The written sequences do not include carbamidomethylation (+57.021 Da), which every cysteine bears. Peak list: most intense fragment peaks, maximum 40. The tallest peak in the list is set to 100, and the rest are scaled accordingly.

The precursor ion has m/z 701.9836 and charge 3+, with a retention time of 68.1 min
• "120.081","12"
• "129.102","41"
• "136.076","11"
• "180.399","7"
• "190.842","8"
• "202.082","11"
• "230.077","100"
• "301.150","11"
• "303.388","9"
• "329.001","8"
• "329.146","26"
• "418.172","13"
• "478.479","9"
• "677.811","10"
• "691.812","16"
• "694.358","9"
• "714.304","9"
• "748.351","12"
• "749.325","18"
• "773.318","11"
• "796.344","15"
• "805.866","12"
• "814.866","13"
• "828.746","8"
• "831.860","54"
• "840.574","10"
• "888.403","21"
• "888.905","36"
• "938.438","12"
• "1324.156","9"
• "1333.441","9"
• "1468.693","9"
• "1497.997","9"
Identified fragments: 120.081 is imm(F); 136.076 is imm(Y); 202.082 is a2; 230.077 is b2; 301.150 is a3; 329.146 is b3; 418.172 is y3; 796.344 is y12++; 831.860 is y13++; 888.403 is y14++; 888.905 is y14++ M+1
Candidate: DNVIAGFRYKCTTCHDF, 90%
Modifications: only the fixed ones
Molecular formula: C91H134N26O28S2
Monoisotopic mass: 2102.9302 Da
Intensity explained: 54%
Backbone bonds with an ion: 5 of 16
Taxon: Trichoplusia ni
Observed mass: 2102.929 Da
Order not shown by the fragments: D1-N2, G6-C14, H15-F17

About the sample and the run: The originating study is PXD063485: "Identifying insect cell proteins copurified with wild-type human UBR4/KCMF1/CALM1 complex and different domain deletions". The sample was obtained from Trichoplusia ni. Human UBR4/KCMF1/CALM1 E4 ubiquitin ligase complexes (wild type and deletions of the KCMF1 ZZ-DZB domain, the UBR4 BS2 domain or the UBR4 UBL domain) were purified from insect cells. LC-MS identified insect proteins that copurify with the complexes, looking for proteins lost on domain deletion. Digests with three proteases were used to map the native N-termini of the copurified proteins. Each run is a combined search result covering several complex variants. Sample details: strain: High Five cells; material: purified recombinant human UBR4/KCMF1/CALM1 complex with copurified insect proteins; extract: HisTrap affinity and size-exclusion purification. The digesting enzyme was Asp-N. Acquired on Orbitrap Exploris 480 with HCD.